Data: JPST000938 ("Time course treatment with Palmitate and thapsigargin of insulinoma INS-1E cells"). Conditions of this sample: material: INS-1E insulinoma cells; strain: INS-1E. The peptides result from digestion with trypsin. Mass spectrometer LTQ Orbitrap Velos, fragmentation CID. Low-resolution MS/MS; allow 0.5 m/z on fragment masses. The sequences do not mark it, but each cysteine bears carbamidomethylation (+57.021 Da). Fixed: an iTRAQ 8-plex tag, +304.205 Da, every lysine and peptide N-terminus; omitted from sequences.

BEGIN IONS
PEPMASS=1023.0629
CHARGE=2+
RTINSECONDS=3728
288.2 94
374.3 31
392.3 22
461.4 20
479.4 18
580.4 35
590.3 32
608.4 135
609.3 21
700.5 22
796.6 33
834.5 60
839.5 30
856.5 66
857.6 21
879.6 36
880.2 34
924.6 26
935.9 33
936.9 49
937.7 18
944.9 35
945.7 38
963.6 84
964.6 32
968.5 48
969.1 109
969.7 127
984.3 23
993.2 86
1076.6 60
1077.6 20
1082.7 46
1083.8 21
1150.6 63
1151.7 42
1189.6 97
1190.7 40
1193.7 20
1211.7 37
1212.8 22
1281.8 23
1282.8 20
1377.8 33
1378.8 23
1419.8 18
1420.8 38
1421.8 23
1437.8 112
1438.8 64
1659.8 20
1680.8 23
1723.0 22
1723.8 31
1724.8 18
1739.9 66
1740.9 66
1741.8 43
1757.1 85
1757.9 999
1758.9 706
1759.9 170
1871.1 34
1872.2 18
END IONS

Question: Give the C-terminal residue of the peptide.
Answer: The residue is arginine (R).

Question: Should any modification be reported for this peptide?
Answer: No modifications to list.

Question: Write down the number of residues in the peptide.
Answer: 15 amino acid residues.

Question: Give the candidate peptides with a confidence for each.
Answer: SSEPEEIIPSRLDIR
Posterior probability: 99%

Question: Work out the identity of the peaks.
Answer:
- 1757.9: b13
- 1758.9: b13 M+1
- 608.4: b3
- 969.7: y8
- 1437.8: y12
- 1189.6: b8
- 288.2: y2
- 963.6: b6
- 856.5: y7
- 1739.9: b13-18
- 1438.8: y12 M+1
- 1076.6: b7
- 834.5: b5
- 1082.7: y9
- 1190.7: b8 M+1
- 1420.8: y12-17
- 1211.7: y10
- 580.4: a3
- 1871.1: b14
- 964.6: b6 M+1
- 590.3: b3-18
- 839.5: y7-17
- 1421.8: y12-17 M+1
- 392.3: b1
- 1212.8: y10 M+1
- 609.3: b3 M+1
- 1083.8: y9 M+1
- 857.6: y7 M+1
- 1077.6: b7 M+1
- 461.4: b2-18
- 1193.7: y10-18
- 1872.2: b14 M+1
- 479.4: b2
- 1419.8: y12-18

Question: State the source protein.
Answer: Tyrosine--tRNA ligase, cytoplasmic (Yars1, Q4KM49, Rattus norvegicus), residues 357 to 371.

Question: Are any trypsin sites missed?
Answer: Yes; the enzyme missed 1, after R11.